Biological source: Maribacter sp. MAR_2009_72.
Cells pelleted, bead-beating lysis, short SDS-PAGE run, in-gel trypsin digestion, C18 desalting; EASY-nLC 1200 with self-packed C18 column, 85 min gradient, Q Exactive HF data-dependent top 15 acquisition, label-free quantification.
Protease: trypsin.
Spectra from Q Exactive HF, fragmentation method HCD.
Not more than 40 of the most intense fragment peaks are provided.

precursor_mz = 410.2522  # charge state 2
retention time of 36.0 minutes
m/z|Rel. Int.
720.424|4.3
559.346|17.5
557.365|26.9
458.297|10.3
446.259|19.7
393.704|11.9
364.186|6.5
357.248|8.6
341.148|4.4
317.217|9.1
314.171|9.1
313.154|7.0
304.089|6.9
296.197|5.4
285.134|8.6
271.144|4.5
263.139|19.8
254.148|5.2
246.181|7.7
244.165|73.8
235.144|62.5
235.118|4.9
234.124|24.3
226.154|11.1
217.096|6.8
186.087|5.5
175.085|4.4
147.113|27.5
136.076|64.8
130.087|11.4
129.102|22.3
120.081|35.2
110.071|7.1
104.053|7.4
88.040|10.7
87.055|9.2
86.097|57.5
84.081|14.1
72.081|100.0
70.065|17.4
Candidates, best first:
1. VYVTLPK | 99%
Calculated mass: 818.4902 Da
Error: -0.4 ppm
Cleavages seen: 6 of 6
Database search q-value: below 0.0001
Stretches of unproven order: none
Matched peaks:
70.065 → imm(P)
72.081 → imm(V)
84.081 → imm(K-NH3)
86.097 → imm(L/I)
129.102 → y1-H2O
130.087 → y1-NH3
136.076 → imm(Y)
147.113 → y1
226.154 → y2-H2O
235.144 → a2
244.165 → y2
263.139 → b2
357.248 → y3
364.186 → internal YVT
458.297 → y4
557.365 → y5
720.424 → y6